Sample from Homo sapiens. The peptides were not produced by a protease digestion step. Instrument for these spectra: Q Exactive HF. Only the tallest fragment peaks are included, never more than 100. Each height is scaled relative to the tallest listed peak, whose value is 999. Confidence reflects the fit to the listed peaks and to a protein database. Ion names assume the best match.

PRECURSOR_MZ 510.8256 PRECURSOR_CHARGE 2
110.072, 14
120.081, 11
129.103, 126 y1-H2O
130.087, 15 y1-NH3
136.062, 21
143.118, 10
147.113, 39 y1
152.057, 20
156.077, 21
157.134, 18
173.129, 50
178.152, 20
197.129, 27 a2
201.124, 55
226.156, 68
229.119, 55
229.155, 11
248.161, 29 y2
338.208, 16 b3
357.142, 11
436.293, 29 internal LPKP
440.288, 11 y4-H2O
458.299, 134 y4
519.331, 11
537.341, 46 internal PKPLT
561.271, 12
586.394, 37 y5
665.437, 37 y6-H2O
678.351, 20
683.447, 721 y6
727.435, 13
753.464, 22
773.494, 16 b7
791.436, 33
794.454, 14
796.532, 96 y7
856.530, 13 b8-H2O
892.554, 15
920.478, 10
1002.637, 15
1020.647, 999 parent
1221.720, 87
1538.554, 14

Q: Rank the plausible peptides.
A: [Gln->pyro-Glu]-QILPKPLTK [very high, 99%]

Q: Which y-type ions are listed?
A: y1, y2, y4, y5, y6 and y7.

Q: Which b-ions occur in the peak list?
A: b3 and b7.

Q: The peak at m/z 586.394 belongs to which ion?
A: m/z 586.394 is y5: the last 5 residues (KPLTK), charge 1+.